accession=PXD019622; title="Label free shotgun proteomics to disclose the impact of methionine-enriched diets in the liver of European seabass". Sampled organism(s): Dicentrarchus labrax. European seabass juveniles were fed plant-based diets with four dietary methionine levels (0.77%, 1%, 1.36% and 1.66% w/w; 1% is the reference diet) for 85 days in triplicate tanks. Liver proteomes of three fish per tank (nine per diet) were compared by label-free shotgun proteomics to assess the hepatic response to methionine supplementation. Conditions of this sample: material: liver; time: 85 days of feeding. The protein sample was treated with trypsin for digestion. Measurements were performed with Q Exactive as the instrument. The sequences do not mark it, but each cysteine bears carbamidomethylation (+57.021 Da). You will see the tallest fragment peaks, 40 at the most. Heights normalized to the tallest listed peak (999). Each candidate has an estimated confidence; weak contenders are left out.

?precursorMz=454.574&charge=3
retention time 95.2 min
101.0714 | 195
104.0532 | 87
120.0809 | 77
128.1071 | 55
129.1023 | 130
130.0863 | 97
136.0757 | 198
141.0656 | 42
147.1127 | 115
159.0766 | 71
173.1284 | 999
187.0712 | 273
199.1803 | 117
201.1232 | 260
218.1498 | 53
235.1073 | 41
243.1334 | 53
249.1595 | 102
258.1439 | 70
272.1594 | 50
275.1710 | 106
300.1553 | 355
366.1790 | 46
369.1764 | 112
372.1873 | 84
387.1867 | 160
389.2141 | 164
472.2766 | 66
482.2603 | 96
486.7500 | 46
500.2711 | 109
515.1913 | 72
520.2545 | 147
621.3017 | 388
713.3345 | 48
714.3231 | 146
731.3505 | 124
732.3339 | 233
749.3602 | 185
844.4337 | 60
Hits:
  SLGELIQTMNGAK | 99%
Modified residues: none | Chemical formula: C57H100N16O20S | Calculated monoisotopic mass: 1360.7021 Da | Backbone bonds with an ion: 11 of 12 | Observed mass: 1360.700 Da | Stretches of unproven order: S1-L2
Assignments:
101.0714 | 195 immonium Q
104.0532 | 87 immonium M
120.0809 | 77 none
128.1071 | 55 none
129.1023 | 130 y(1)-H2O
130.0863 | 97 y(1)-NH3
136.0757 | 198 none
141.0656 | 42 none
147.1127 | 115 y(1)
159.0766 | 71 GE-CO internal
173.1284 | 999 a(2)
187.0712 | 273 GE internal
199.1803 | 117 none
201.1232 | 260 b(2)
218.1498 | 53 y(2)
235.1073 | 41 none
243.1334 | 53 EL internal
249.1595 | 102 none
258.1439 | 70 b(3)
272.1594 | 50 none
275.1710 | 106 y(3)
300.1553 | 355 LGE internal
366.1790 | 46 y(7)-H2O++
369.1764 | 112 b(4)-H2O
372.1873 | 84 y(4)-NH3
387.1867 | 160 b(4)
389.2141 | 164 y(4)
472.2766 | 66 a(5)
482.2603 | 96 b(5)-H2O
486.7500 | 46 none
500.2711 | 109 b(5)
515.1913 | 72 none
520.2545 | 147 y(5)
621.3017 | 388 y(6)
713.3345 | 48 none
714.3231 | 146 none
731.3505 | 124 y(7)-H2O
732.3339 | 233 y(7)-NH3
749.3602 | 185 y(7)
844.4337 | 60 y(8)-H2O